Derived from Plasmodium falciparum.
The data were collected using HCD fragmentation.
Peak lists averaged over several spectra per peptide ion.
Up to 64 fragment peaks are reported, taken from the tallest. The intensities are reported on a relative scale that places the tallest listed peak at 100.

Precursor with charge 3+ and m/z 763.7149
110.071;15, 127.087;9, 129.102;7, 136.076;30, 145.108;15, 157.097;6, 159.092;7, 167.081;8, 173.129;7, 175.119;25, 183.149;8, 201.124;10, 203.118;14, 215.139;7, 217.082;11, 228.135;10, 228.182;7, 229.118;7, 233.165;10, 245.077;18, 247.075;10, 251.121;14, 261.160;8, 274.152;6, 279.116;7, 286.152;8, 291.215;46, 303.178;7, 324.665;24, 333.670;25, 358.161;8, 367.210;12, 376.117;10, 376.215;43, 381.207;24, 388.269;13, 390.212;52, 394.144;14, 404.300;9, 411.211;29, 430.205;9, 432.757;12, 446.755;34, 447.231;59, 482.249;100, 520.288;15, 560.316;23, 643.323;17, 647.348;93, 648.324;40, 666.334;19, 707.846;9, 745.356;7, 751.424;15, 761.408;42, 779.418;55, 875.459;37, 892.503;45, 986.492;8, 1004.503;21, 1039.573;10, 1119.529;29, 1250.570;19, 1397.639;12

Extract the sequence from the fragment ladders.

Neutral precursor mass: 2288.123 Da, from m/z 763.7149 at charge 3+.

y-ion ladder, read starting at the C-terminus, from H2O plus a proton (19.018):
y1 175.119: +156.101 = R
y2 303.178: +128.059 = Q
y3 390.212: +87.034 = S
y4 447.231: +57.019 = G
y5 560.316: +113.085 = L/I
y6 647.348: +87.032 = S
y8 875.459: +228.111 = a mass that would fit D + L/I, or E + V, or M + P
y9 1004.503: +129.044 = E
y10 1119.529: +115.026 = D
y11 1250.570: +131.041 = M
y12 1397.639: +147.069 = F
The gap from the last y ion to the whole peptide (MH+) is 891.49, which corresponds to residues not identified by this step

b series read N-terminus first; origin at a proton (1.007):
b1 274.152: +273.145 = E with the terminal +144.10
b2 411.211: +137.059 = H
b3 482.249: +71.038 = A
b5 666.334: +184.085 = a mass that would fit P + S
b6 779.418: +113.084 = L/I
b7 892.503: +113.085 = L/I
b8 1039.573: +147.070 = F

So far the sequence reads [iTRAQ4plex]-EHA<184.085>LLFMDE<228.111>SLGSQR, with masses in place of the unread parts. L is written for L/I.

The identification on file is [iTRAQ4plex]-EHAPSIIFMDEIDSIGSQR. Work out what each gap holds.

The gap of 184.085 is PS, calculated 184.085.
The gap of 228.111 is ID, calculated 228.111.
The whole peptide comes to 2288.123 Da, against 2288.123 measured.

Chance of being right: 0.99
Fragment annotation: 110.071 (imm(H)) | 145.108 (whole tag) | 173.129 (internal SI-CO) | 175.119 (y1+) | 201.124 (internal SI) | 217.082 (internal DE-CO) | 229.118 (internal ID) | 233.165 (internal IF-CO) | 245.077 (internal DE) | 247.075 (internal MD) | 251.121 (internal FM-CO) | 261.160 (internal IF) | 274.152 (b1+) | 279.116 (internal FM) | 286.152 (y2-NH3+) | 303.178 (y2+) | 324.665 (b5-H2O++) | 333.670 (b5++) | 358.161 (internal DEI) | 376.117 (internal MDE) | 381.207 (b6-H2O++) | 390.212 (y3+) | 394.144 (internal FMD) | 411.211 (b2+) | 430.205 (y4-NH3+) | 446.755 (b7++) | 447.231 (y4+) | 482.249 (b3+) | 520.288 (b8++) | 560.316 (y5+) | 643.323 (b10++) | 647.348 (y6+) | 648.324 (b5-H2O+) | 666.334 (b5+) | 707.846 (b11++) | 745.356 (y7-NH3+) | 751.424 (a6+) | 761.408 (b6-H2O+) | 779.418 (b6+) | 875.459 (y8+) | 892.503 (b7+) | 986.492 (y9-H2O+) | 1004.503 (y9+) | 1039.573 (b8+) | 1119.529 (y10+) | 1250.570 (y11+) | 1397.639 (y12+)